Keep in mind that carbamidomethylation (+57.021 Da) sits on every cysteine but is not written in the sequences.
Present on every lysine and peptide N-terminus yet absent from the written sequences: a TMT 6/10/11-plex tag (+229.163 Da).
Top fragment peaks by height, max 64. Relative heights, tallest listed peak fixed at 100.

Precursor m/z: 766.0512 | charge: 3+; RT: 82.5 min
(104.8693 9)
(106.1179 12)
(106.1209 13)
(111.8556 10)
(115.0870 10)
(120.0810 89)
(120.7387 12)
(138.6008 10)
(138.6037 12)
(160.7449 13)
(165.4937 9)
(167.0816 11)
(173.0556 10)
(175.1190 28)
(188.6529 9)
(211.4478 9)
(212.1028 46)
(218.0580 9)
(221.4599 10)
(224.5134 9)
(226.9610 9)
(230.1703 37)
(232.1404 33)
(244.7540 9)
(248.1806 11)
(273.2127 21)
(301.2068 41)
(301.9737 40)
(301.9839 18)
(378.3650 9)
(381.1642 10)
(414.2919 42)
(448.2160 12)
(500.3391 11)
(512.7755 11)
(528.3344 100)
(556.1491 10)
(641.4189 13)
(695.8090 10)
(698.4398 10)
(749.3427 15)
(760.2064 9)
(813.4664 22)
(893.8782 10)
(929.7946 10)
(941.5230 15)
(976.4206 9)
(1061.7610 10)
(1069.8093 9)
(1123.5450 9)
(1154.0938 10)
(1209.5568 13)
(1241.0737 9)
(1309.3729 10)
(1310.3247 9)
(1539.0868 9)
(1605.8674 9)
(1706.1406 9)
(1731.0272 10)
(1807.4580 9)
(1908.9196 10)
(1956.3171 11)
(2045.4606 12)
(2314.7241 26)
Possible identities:
  ALNIGDQFPNFTAETSEGR (confidence 99%)
Calculated monoisotopic mass: 2295.1334 Da; Mass error: -0.7 ppm; Cleavages seen: 11 of 18; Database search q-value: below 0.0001
Assigned peaks:
120.0810  Imm-F
173.0556  internal-GD
175.1190  y1
212.1028  internal-PN
230.1703  intact tag
232.1404  y2
273.2127  a1
301.2068  b1
414.2919  b2
448.2160  y4
500.3391  a3
528.3344  b3
641.4189  b4
698.4398  b5
749.3427  y7
813.4664  b6
941.5230  b7

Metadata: The origin of the sample is Drosophila melanogaster. Sample details: material: whole embryos; time: 3-5 h after egg laying (post-MZT); extract: iPOND streptavidin pull-down of EdU-labelled nascent chromatin; multiplexed conditions: EdU pulse and thymidine chase replicates. Protein digestion was performed with trypsin. Ions fragmented via HCD.